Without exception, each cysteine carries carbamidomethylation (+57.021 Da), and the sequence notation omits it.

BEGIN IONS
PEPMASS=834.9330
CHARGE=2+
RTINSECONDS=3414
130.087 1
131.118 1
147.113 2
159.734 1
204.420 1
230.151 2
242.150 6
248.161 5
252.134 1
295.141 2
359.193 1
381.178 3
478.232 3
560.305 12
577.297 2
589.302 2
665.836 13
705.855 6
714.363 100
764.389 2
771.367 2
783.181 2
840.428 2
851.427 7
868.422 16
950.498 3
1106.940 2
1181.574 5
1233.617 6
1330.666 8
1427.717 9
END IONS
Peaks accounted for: y1-NH3 at 130.087; y1 at 147.113; y2-H2O at 230.151; b2 at 242.150; y2 at 248.161; int. PPG at 252.134; y3-NH3 at 359.193; int. PGPE at 381.178; int. PPGPE at 478.232; y5 at 560.305; int. PPGPEV at 577.297; y13++ at 665.836; y14-NH3++ at 705.855; y14++ at 714.363; y7 at 764.389; y8 at 851.427; y9 at 950.498; y12 at 1233.617; y13 at 1330.666; y14 at 1427.717
Ranking:
  LQPPGPEVSGFPSQTK, high
Modifications: none
Chemical formula: C75H117N19O24
Error: -0.3 ppm
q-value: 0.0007
From protein: Myotilin (Myot, Q9JIF9)
Location: 21-36
Observed mass: 1667.851 Da
Residues whose order the peaks leave open: L1-Q2, G5-E7, G10-F11, P12-Q14

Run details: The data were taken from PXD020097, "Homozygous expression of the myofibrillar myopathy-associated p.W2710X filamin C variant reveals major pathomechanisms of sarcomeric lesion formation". The sample was obtained from Mus musculus. The sample: material: soleus muscle fiber sarcoplasm, laser-microdissected; extract: tryptic digest. Protein cleavage by trypsin. Measured on Q Exactive.